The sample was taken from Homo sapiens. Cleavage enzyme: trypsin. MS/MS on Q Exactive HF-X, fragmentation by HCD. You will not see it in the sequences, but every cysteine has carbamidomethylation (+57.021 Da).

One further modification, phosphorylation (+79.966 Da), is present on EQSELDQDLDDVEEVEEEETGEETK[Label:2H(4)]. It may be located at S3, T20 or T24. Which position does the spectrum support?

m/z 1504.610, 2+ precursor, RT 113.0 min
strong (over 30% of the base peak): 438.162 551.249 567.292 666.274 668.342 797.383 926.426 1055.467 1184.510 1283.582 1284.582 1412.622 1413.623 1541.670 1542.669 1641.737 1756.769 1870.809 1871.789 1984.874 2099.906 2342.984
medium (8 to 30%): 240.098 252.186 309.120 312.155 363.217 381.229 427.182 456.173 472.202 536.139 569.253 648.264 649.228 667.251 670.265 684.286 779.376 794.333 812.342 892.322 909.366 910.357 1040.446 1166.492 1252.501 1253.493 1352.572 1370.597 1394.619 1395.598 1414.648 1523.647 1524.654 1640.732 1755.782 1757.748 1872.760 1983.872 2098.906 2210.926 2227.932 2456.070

Evidence: y9 at 1055.467, y10 at 1184.510 and y13 at 1541.670. Fits S3. Does not fit T20. The ion evidence from y9 at 1055.467, y10 at 1184.510 and y13 at 1541.670 matches a modified S3 and not a modification on T24. So it is S3: EQS[Phospho]ELDQDLDDVEEVEEEETGEETK[Label:2H(4)].

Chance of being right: 99%
Assignments: 1184.510 -> y10, 1542.669 -> y13 M+1, 1541.670 -> y13, 1284.582 -> y11 M+1, 1055.467 -> y9, 1283.582 -> y11, 668.342 -> y6, 926.426 -> y8, 1413.623 -> y12 M+1, 1412.622 -> y12, 567.292 -> y5, 797.383 -> y7, 2099.906 -> y18 M+1, 1984.874 -> y17 M+1, 1641.737 -> y14 M+1, 1640.732 -> y14, 536.139 -> b4-H2O, 1166.492 -> y10-H2O, 252.186 -> y2, 456.173 -> b4-H3PO4, 2098.906 -> y18, 1983.872 -> y17, 1524.654 -> y13-NH3, 649.228 -> b5-H2O, 1395.598 -> y12-NH3, 1394.619 -> y12-H2O, 812.342 -> b7-H3PO4, 569.253 -> b5-H3PO4, 381.229 -> y3, 1523.647 -> y13-H2O, 684.286 -> b6-H3PO4, 363.217 -> y3-H2O, 472.202 -> internal LDQD, 1040.446 -> b9-H3PO4, 779.376 -> y7-H2O, 240.098 -> b2-H2O